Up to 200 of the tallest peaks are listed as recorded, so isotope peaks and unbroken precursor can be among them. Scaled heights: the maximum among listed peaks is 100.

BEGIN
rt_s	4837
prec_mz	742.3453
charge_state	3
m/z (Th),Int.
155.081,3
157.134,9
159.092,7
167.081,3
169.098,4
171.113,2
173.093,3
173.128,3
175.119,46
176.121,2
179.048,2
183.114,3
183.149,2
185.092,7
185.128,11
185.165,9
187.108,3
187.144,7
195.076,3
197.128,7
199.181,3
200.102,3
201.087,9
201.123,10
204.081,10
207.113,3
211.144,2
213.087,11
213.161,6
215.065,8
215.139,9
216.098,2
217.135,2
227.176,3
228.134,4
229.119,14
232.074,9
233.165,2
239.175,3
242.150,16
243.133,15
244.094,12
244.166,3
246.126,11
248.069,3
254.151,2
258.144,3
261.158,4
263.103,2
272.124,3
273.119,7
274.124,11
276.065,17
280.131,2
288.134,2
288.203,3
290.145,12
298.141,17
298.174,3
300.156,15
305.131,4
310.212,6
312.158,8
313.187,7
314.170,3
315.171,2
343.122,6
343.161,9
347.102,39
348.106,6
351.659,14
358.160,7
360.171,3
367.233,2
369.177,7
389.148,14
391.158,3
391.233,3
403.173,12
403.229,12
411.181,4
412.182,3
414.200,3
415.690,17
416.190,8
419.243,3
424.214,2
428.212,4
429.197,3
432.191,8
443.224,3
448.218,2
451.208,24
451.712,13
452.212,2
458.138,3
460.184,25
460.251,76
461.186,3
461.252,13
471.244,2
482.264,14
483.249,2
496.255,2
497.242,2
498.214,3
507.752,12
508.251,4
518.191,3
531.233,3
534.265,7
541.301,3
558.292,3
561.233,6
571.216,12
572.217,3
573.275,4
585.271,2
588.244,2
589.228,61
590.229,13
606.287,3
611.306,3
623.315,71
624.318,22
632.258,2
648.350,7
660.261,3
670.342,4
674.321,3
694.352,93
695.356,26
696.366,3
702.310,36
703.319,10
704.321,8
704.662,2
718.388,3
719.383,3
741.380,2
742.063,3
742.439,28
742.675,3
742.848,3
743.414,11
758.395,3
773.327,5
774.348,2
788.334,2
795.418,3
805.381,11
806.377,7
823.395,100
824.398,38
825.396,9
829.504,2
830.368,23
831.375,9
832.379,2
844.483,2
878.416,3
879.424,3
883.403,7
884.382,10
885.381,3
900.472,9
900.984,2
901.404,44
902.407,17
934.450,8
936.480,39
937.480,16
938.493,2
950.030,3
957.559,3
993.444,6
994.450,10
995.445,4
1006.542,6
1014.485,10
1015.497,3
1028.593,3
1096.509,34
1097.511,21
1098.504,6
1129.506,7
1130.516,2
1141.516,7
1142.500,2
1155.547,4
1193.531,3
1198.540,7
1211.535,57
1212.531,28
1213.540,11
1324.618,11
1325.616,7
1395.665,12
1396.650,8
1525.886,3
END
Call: C[Carbamidomethyl]ADLELQALDC[Carbamidomethyl]LEAYGLDR
Chance of being right: 99%
Modified residues: carbamidomethylation on C1 and carbamidomethylation on C11
Formula: C93H149N25O34S2
Error: +0.0 ppm
Explained intensity: 70%
Backbone bonds with an ion: 17 of 18
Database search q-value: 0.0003
Organism: Psylliodes chrysocephalus
Order not shown by the fragments: C1-A2
Ions assigned: int(AL-28) 157.134; int(GL) 171.113; int(EA-28) 173.093; y(1) 175.119; y(1)+i 176.121; int(AL) 185.128; int(QA) 200.102; int(EA) 201.087; int(DL-28) 201.123; a(2) 204.081; int(LE-28) 215.139; int(DL) 229.119; b(2) 232.074; int(LQ) 242.150; int(LE) 243.133; int(C[Carbamidomethyl]L-28) 246.126; int(DC[Carbamidomethyl]-28) 248.069; y(2)-17 273.119; int(C[Carbamidomethyl]L) 274.124; int(DC[Carbamidomethyl]) 276.065; y(2) 290.145; int(ADL) 300.156; y(5)^2 312.158; int(LQA) 313.187; int(LEA) 314.170; b(3) 347.102; b(3)+i 348.106; int(DLE) 358.160; int(LDC[Carbamidomethyl]) 389.148; y(3) 403.229; int(QALD) 428.212; int(ADLE) 429.197; a(4) 432.191; y(4)-17 443.224; b(4) 460.184; y(4) 460.251; b(4)+i 461.186; y(4)+i 461.252; int(DLEL) 471.244; int(DC[Carbamidomethyl]LE) 518.191; a(5) 561.233; b(5)-18 571.216; b(5)-18+i 572.217; b(5) 589.228; b(5)+i 590.229; y(5)-17 606.287; y(5) 623.315; y(5)+i 624.318; a(6) 674.321; y(6) 694.352; y(6)+i 695.356; y(6)+2i 696.366; b(6) 702.310; b(6)+i 703.319; b(6)+2i 704.321; y(7)-18 805.381; y(7)-18+i 806.377; y(7) 823.395; y(7)+i 824.398; y(7)+2i 825.396; b(7) 830.368; b(7)+i 831.375; b(7)+2i 832.379; b(8)-18 883.403; b(8)-17 884.382; b(8)-17+i 885.381; b(8) 901.404; b(8)+i 902.407; y(8) 936.480; y(8)+i 937.480; b(9) 1014.485; b(9)+i 1015.497; y(9) 1096.509; y(9)+i 1097.511; b(10) 1129.506; b(10)+i 1130.516; y(10)-18 1193.531; y(10) 1211.535; y(10)+i 1212.531; y(10)+2i 1213.540; y(11) 1324.618; y(11)+i 1325.616; y(12) 1395.665

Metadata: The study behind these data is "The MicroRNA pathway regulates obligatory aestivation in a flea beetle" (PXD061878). Sample from Psylliodes chrysocephalus. The peptides come from proteins digested with trypsin. Instrument: Q Exactive; fragmentation: HCD.